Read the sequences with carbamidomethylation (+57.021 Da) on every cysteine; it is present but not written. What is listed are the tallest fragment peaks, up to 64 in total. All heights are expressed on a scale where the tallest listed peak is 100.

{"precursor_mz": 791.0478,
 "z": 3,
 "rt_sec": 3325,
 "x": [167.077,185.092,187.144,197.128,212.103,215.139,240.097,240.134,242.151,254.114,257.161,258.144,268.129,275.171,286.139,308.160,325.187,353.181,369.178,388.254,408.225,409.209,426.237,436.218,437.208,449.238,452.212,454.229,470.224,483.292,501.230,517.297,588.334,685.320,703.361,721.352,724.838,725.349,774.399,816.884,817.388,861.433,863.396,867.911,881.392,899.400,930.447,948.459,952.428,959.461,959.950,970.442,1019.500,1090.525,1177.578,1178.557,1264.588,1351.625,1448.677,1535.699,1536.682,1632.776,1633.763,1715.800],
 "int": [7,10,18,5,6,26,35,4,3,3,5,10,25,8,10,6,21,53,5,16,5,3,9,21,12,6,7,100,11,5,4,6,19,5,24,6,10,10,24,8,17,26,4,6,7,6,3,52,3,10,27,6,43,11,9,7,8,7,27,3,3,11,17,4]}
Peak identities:
- 275.171: y2 +QK
- 388.254: y3 +L
- 517.297: y4 +E
- 588.334: y5 +A
- 703.361: y6 +D
- 774.399: y7 +A
- 861.433: y8 +S
- 948.459: y9 +S
- 1019.500: y10 +A
- 1090.525: y11 +A
- 1177.578: y12 +S
- 1264.588: y13 +S
- 1351.625: y14 +S
- 1448.677: y15 +P
- 724.838: y15^2+
- 1535.699: y16 +S
- 1632.776: y17 +P
- 816.884: y17^2+
- 959.461: y20^2+ +PST
- 240.097: b2 +[-17.0265]-QQ
- 353.181: b3 +L
- 454.229: b4 +T
- 257.161: y2-18
- 258.144: y2-17
- 930.447: y9-18
- 1715.800: y18-18
- 436.218: b4-18
- 437.208: b4-17
- 721.352: b7-18
- 212.103: a2
- 325.187: a3
- 185.092: internal PS
- 187.144: internal LT-28
- 197.128: internal LT-18
- 215.139: internal LT
- 242.151: internal QL
- 268.129: internal TPS-18
- 286.139: internal TPS
- 369.178: internal PSPS
- 470.224: internal PSTPS
- 501.230: internal PSSSAA
Ranked matches: {"[-17.0265]-QQLTPSTPSPSSSAASSADAELQK": 0.99}
Chemical formula: C98H159N27O41 | Monoisotopic mass: 2370.1187 Da | Backbone bonds with an ion: 19 of 23 | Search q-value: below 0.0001 | From protein: Early meiotic induction protein 1 (SMACR_09366, A0A8S8ZMT0) | Protein positions: 38-61 | Stretches of unproven order: Q1-Q2, P5-T7, Q23-K24

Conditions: The sample originates from Sordaria macrospora. Proteins were cut into peptides with trypsin.